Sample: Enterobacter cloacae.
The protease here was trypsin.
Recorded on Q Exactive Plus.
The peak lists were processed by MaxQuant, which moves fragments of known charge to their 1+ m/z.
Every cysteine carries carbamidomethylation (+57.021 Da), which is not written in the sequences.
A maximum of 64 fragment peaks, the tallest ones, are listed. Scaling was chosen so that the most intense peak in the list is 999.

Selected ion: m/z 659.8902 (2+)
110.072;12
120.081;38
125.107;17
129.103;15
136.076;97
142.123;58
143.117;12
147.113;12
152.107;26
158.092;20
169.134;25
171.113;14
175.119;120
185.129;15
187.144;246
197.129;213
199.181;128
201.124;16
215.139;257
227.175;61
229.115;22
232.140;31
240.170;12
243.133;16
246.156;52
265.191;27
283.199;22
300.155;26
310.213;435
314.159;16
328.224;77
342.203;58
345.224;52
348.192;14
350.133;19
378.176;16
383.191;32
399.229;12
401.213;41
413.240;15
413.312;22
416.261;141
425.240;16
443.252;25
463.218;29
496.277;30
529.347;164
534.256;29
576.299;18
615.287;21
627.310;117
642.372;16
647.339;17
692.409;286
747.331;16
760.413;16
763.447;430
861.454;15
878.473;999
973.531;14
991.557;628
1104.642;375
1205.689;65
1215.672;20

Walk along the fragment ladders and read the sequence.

The neutral mass is 1317.766 Da for the 2+ precursor at m/z 659.8902.

y ladder (C-terminus first), start = water + proton (19.018):
y1 175.119: +156.101 = R
y2 246.156: +71.037 = A
y3 345.224: +99.068 = V
y4 416.261: +71.037 = A
y5 529.347: +113.086 = L/I
y6 692.409: +163.062 = Y
y7 763.447: +71.038 = A
y8 878.473: +115.026 = D
y9 991.557: +113.084 = L/I
y10 1104.642: +113.085 = L/I
y11 1205.689: +101.047 = T
Beyond the last y ion, up to the whole peptide (MH+): 113.08 = L/I

b ladder (N-terminus first), start = proton (1.007):
b2 215.139: +214.132 = a gap (could be L/I + T, in either order)
b3 328.224: +113.085 = L/I

Assigned peptide LTLLDAYIAVAR, theoretical mass 1317.766 Da. Caveat: nothing in these steps tells L from I.

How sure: confident, 99%
Marked peaks: 136.076 is imm. Y, 143.117 is internal-AV-CO, 158.092 is y1-NH3, 171.113 is internal-AV, 175.119 is y1, 185.129 is internal-IA, 187.144 is a2, 197.129 is b2-H2O, 199.181 is internal-LL-CO, 215.139 is b2, 227.175 is internal-LL, 246.156 is y2, 300.155 is internal-LDA, 310.213 is b3-H2O, 328.224 is b3, 342.203 is internal-LLD, 345.224 is y3, 348.192 is internal-AYI, 350.133 is internal-DAY, 413.240 is internal-LLDA, 416.261 is y4, 443.252 is internal-TLLD, 463.218 is internal-LDAY, 496.277 is y9++, 529.347 is y5, 692.409 is y6, 763.447 is y7, 861.454 is y8-NH3, 878.473 is y8, 991.557 is y9, 1104.642 is y10, 1205.689 is y11